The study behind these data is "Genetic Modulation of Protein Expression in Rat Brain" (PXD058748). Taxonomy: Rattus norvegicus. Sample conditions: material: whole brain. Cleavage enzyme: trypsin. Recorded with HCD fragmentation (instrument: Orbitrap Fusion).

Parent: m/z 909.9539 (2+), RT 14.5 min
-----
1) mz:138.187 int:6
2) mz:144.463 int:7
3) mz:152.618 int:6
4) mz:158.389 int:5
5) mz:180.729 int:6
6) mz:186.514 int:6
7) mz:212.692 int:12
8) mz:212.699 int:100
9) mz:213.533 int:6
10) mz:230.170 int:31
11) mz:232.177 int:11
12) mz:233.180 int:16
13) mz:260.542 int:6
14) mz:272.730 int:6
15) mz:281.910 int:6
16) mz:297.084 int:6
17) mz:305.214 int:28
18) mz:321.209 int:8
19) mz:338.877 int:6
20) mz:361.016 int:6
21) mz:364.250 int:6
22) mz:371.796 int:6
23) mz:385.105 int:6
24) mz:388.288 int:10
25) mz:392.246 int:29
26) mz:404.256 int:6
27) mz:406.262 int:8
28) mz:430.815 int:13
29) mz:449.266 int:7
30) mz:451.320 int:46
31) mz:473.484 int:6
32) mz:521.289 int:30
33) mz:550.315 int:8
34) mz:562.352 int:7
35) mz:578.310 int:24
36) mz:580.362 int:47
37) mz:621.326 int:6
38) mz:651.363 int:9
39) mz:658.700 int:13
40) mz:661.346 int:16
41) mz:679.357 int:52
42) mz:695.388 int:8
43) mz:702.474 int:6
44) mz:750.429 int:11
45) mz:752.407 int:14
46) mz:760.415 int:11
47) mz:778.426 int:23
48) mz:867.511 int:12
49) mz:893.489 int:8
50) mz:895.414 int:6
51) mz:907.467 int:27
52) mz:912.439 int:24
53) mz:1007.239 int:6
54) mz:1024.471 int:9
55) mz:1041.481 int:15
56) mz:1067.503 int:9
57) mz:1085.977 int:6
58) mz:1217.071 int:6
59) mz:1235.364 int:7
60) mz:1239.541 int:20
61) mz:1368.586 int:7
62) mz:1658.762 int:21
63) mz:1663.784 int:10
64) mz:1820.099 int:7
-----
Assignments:
679.357,b4
580.362,y2
451.320,y1
392.246,b1
305.214,whole tag
907.467,b6
578.310,b3
912.439,y5
778.426,b5
1239.541,b9
661.346,b4-H2O
1041.481,y6
752.407,y4
760.415,b5-H2O
750.429,a5
651.363,a4
1067.503,b7
695.388,y3
550.315,a3
449.266,b2
1368.586,b10
562.352,y2-H2O
364.250,a1
895.414,y5-NH3
Hits: {"[+304.2071]-SGETVEC[+57.0215]GDEK[+304.2071]": "99%"}
Elemental formula: C62[13C]14H125N15[15N]4O29S; Error: -1.6 ppm; Intensity explained: 50%; Cleavages seen: 10 of 10; From protein: Lariat debranching enzyme (Dbr1, A6I2E0); Protein's organism: Rattus norvegicus; Order not fixed by the main ion series: none